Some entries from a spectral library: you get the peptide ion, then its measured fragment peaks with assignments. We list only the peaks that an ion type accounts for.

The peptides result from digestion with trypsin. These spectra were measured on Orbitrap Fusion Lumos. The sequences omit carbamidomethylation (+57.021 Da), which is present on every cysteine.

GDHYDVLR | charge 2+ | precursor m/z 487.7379
110.07	374	imm(H)
136.08	213	imm(Y)
158.09	80	y1-NH3
175.12	389	y1
271.18	95	y2-NH3
282.12	50	a3
288.20	50	y2
292.10	234	b3-H2O
310.12	220	b3
387.27	297	y3
502.30	439	y4
588.21	66	b5
665.36	999	y5
802.42	598	y6
917.45	66	y7
Estimated confidence: 99%

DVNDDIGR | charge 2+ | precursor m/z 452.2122
175.12	511	y1
187.11	999	a2
215.11	84	b2
232.14	125	y2
345.11	66	internal-NDD
345.23	444	y3
460.26	218	y4
575.29	176	y5
672.30	258	y6-NH3
689.33	906	y6
Estimated confidence: 99%

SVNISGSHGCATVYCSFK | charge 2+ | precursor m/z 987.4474
159.11	514	a2
187.11	577	b2
294.18	425	y2
301.15	892	b3
381.21	365	y3
541.24	525	y4
704.30	721	y5
1135.50	694	y9
1153.51	386	b12-H2O
1192.51	999	y10
1560.66	612	y14
Estimated confidence: 99%